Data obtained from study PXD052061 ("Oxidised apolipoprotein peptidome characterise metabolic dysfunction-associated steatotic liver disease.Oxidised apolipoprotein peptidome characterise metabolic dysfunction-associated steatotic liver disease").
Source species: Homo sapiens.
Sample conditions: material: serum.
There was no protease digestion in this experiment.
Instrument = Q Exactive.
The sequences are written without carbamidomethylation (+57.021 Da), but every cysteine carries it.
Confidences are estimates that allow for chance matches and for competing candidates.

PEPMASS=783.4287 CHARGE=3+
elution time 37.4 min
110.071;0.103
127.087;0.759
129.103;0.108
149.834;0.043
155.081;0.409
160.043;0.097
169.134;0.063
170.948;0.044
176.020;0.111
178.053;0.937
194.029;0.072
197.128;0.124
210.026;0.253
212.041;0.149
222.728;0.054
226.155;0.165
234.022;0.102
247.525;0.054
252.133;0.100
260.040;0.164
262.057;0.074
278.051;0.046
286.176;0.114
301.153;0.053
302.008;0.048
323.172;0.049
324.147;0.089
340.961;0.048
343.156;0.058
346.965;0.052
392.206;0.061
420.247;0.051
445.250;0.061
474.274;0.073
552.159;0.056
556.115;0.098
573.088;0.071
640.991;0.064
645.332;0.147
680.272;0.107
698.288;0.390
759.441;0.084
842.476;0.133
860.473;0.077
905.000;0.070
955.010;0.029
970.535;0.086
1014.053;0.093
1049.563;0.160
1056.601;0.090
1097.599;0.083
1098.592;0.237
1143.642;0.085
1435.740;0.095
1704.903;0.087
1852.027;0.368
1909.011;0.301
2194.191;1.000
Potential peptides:
  GPPASSPAPAPKFSPVTPKFTPVA (prob. 0.90)
Precursor mass error: +2.8 ppm
Backbone bonds with an ion: 9 of 23
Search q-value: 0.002
From protein: Zyxin (ZYX, Q15942)
Location: 254-277
Protein's organism: Homo sapiens
Neutral mass: 2347.264 Da
Identified fragments:
2194.191	y22
127.087	a2
155.081	b2
1852.027	y18
842.476	y16++
286.176	y3
252.133	b3
1056.601	y10
1143.642	y11
759.441	y7
1097.599	y22++
474.274	int. TPKF
323.172	b4